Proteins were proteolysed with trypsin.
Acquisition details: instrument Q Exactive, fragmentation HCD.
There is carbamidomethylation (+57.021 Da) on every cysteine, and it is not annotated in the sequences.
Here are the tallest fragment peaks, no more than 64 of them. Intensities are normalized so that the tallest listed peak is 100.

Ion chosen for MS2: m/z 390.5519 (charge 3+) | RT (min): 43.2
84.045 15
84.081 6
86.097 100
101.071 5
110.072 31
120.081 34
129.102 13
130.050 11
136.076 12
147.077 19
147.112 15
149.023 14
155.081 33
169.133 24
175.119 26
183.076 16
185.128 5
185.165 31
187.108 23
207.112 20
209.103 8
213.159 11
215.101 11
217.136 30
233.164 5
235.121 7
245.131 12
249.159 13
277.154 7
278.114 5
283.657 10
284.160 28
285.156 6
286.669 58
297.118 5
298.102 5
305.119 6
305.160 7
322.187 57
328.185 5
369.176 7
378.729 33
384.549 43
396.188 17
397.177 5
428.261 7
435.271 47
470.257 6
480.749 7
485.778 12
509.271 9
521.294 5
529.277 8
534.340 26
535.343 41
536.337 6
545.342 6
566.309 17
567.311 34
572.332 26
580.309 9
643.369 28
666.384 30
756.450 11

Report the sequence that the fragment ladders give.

Neutral mass 1168.634 Da (precursor m/z 390.5519, 3+).

y ladder (C-terminus first), start = water + proton (19.018):
y1 175.119: +156.101 = R
y2 322.187: +147.068 = F
y3 435.271: +113.084 = L/I
y4 572.332: +137.061 = H
y5 643.369: +71.037 = A
y6 756.450: +113.081 = L/I
Step from the last y ion to MH+: 413.19 = a gap of unknown composition

These singly charged ions give only part of the sequence: [413.19]LAHLFR. L is written for L/I.

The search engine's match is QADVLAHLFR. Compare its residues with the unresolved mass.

QADV accounts for the 413.19 gap (calc. 413.191).
Peptide mass: 1168.635 Da (calculated).

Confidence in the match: 99%
Peak labels: Q-NH3 immonium = 84.045, L/I immonium = 86.097, a1 = 101.071, H immonium = 110.072, F immonium = 120.081, y1 = 175.119, b2-NH3 = 183.076, LA internal = 185.128, VL-CO internal = 185.165, DV-CO internal = 187.108, AH internal = 209.103, VL internal = 213.159, DV internal = 215.101, y4 2+ = 286.669, b3-H2O = 297.118, b3-NH3 = 298.102, y2-NH3 = 305.160, y2 = 322.187, DVL internal = 328.185, y6 2+ = 378.729, p-H2O 3+ = 384.549, b4-H2O = 396.188, y7 2+ = 428.261, y3 = 435.271, y8 2+ = 485.778, b5-H2O = 509.271, y9 2+ = 521.294, y4 = 572.332, b6-H2O = 580.309, y5 = 643.369, y6 = 756.450